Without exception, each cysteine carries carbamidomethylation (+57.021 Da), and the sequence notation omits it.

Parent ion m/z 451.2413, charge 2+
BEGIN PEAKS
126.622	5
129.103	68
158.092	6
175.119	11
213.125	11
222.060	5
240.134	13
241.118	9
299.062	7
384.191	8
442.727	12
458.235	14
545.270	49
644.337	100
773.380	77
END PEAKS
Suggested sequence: KQ[+0.9840]Q[+0.9840]KDPR
Confidence: fairly high
Not ruled out: KEDPGSLR - very low
The evidence is split between these peptides.
PTMs: deamidation on Q2 and deamidation on Q3; Formula: C37H64N12O14; Monoisotopic mass: 900.4665 Da; Cleavages seen: 3 of 6; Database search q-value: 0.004
Assigned peaks for the first candidate:
m/z 644.337: y5
m/z 773.380: y6
m/z 240.134: b2-H2O
m/z 442.727: p-NH3++
m/z 175.119: y1
m/z 241.118: b2-NH3
m/z 158.092: y1-NH3

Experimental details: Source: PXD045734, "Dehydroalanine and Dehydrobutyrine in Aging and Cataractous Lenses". Organism(s): Homo sapiens. Sample details: material: lens fiber cells; extract: urea-insoluble fraction; lens region: outer nucleus. The peptides come from proteins digested with trypsin. Spectra were recorded on Q Exactive using HCD fragmentation.